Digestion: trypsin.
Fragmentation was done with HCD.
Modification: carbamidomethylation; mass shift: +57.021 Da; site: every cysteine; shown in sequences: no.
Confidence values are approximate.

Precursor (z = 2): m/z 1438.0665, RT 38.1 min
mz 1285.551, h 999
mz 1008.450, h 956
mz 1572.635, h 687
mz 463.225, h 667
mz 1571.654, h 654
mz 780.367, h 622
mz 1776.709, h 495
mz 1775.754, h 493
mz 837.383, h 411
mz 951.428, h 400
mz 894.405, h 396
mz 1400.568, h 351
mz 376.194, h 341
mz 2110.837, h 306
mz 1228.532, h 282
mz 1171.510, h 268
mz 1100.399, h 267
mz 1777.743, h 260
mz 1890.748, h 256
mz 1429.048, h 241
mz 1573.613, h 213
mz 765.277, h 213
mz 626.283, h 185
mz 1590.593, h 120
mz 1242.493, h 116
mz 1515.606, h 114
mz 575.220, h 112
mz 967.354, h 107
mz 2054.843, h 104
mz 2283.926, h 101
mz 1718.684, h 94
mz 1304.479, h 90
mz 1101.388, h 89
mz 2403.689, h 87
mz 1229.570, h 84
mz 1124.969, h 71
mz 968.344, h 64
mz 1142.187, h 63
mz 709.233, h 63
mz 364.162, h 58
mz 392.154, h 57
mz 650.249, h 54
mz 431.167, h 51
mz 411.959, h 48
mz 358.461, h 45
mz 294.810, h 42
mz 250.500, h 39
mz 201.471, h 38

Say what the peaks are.
376.194 -> y4, 463.225 -> y5 +S, 626.283 -> y6 +Y, 780.367 -> y8 +PG, 837.383 -> y9 +G, 894.405 -> y10 +G, 951.428 -> y11 +G, 1008.450 -> y12 +G, 1171.510 -> y13 +Y, 1228.532 -> y14 +G, 1285.551 -> y15 +G, 1400.568 -> y16 +D, 1571.654 -> y18 +GN, 1718.684 -> y19 +F, 1775.754 -> y20 +G, 1890.748 -> y21 +N(deam), 2110.837 -> y23 +GY, 1242.493 -> y28²⁺, 392.154 -> b5, 650.249 -> b9, 765.277 -> b10 +D, 1100.399 -> b13 +GYN(deam), 1304.479 -> b15 +GF, 1590.593 -> b18 +GND, 431.167 -> b6-H2O, 575.220 -> b8-H2O, 967.354 -> b12-H2O, 364.162 -> a5, 1429.048 -> parent-H2O²⁺

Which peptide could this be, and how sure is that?
GGGGYGGSGDGYN(deam)GFGNDGGYGGGGPGYSGGSR (90%); or GGGGYGGSGDGYNGFGN(deam)DGGYGGGGPGYSGGSR (10%)
The peaks do not settle the modification site.

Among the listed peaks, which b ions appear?
b5, b9, b10, b13, b15 and b18.

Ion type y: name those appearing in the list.
y4, y5, y6, y8, y9, y10, y11, y12, y13, y14, y15, y16, y18, y19, y20, y21, y23 and y28.